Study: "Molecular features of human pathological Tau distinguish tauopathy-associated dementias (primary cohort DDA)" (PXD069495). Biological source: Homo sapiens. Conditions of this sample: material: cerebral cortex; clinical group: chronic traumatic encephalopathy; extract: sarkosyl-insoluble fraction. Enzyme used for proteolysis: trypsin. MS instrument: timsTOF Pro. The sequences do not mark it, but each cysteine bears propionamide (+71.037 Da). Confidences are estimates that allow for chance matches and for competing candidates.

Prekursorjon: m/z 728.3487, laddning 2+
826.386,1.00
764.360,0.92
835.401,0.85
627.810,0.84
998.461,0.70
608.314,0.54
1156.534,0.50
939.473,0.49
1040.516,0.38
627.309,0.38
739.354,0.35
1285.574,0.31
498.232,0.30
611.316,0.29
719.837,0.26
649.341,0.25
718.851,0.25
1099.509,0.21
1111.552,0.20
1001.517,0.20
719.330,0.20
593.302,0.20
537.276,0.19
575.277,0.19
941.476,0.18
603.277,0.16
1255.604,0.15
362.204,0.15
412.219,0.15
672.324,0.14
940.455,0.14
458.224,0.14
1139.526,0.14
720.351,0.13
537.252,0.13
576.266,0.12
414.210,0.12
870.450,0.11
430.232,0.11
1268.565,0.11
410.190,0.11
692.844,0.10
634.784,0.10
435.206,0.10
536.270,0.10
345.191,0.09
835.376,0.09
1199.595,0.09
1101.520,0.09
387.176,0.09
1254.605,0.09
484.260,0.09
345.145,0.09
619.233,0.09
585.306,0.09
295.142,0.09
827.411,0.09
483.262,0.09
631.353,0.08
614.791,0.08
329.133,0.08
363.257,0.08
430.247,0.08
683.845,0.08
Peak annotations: {"y3": 362.204, "a5": 430.232, "b5": 458.224, "b6-H2O": 603.277, "y11-NH3 2+": 634.784, "y5": 649.341, "p-NH3 2+": 719.837, "y6": 764.360, "y7": 835.401, "y8": 998.461, "y9": 1099.509, "y10": 1156.534, "y11": 1285.574}
Leading candidate: GIEGTYADLCTNK
Probability: 99%
Mods: only the fixed ones; Elemental formula: C61H98N16O23S; Monoisotopic mass: 1454.6711 Da; Intensity explained: 33%; Bonds covered: 8 of 12; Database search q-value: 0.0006; Species: Homo sapiens; Observed mass: 1454.683 Da; Order not shown by the fragments: G1-I2, L9-C10, T11-K13
Further peaks fit a co-eluting peptide: AGAGSATLSMAYAGAR, 2+, precursor 727.85. Ions: y5 537.276, y6 608.314, y7 739.354, y8 826.386, y9 939.473, y10 1040.516, y11 1111.552, y13 1255.604